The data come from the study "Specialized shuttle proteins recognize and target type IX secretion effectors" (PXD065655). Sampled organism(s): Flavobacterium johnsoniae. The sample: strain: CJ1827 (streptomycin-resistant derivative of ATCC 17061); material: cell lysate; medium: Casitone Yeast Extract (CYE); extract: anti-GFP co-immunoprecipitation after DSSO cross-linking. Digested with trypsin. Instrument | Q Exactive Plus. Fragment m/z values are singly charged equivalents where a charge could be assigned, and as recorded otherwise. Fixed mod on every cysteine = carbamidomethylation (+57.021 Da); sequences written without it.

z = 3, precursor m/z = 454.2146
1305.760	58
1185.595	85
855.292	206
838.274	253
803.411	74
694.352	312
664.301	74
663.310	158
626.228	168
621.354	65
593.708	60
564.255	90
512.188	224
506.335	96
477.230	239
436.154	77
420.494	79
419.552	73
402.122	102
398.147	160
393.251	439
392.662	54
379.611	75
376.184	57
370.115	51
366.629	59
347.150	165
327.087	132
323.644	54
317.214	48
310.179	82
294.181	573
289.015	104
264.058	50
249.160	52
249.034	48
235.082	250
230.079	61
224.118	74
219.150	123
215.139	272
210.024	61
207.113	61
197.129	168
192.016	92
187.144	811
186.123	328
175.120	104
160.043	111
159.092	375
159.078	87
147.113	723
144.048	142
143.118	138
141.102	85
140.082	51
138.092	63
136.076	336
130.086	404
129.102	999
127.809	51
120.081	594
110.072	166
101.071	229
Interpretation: D(-h2o)HYNNNDIVFK (0.90)
Modifications: dehydration on D1
Elemental formula: C61H85N17O19
Calculated mass: 1359.6208 Da
Precursor error: +0.9 ppm
Matched intensity: 51%
Bond coverage: 9 of 10
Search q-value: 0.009
Source protein: Conserved repeat domain protein (Fjoh_3952, A5FCV7)
Protein positions: 3137-3147
Species: Flavobacterium johnsoniae
Order not shown by the fragments: D1-H2
Peaks accounted for: y1-H2O = 129.102, y1 = 147.113, immonium F = 120.081, y2 = 294.181, y3 = 393.251, y1-NH3 = 130.086, immonium Y = 136.076, b7-NH3 = 838.274, b2 = 235.082, b4 = 512.188, b7 = 855.292, y3++ = 197.129, b5 = 626.228, immonium H = 110.072, b3 = 398.147, y4 = 506.335, y5 = 621.354, internal ND = 230.079